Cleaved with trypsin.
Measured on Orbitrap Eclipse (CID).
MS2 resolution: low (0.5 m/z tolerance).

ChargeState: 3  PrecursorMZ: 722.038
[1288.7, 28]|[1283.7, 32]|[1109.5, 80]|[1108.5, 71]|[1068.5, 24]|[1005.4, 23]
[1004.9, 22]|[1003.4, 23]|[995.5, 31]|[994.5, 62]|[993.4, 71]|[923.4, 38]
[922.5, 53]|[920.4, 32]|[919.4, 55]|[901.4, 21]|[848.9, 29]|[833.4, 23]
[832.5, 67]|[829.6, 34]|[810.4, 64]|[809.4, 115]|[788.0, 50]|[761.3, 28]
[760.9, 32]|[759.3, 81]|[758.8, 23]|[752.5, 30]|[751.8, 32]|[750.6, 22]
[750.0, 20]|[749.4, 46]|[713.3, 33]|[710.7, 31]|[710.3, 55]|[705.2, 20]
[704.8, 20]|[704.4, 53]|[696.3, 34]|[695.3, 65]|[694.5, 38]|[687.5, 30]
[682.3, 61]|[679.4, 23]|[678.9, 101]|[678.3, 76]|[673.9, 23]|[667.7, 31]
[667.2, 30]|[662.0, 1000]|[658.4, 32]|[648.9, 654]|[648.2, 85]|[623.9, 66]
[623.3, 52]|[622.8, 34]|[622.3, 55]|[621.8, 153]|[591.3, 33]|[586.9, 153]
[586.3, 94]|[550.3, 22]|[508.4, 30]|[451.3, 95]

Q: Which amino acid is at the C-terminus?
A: Arginine (R)

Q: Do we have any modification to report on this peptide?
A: Yes, record a TMTpro tag on the N-terminus.

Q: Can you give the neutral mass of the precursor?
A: First m/z − 1.00728, then × 3: 2163.092 Da.

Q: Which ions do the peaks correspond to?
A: b8++ = 586.3, y4+ = 591.3, b9++ = 621.8, b3+ = 648.2, b10++ = 678.9, y13++ = 759.3, b4+ = 761.3, y6+ = 809.4, y6+ isotope = 810.4, b5+ = 832.5, b5+ isotope = 833.4, b6-H2O+ = 901.4, b6+ = 919.4, b6+ isotope = 920.4, y7+ = 922.5, y7+ isotope = 923.4, y8+ = 993.4, y9+ = 1108.5

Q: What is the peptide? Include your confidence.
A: (+304.21)-LDDIASHDALFAWTER
ID confidence: secure

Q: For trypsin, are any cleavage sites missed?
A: Missed sites: 0.

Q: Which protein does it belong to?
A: Uridine kinase (KY5_1183, A0A291Q393), residues 67 to 82.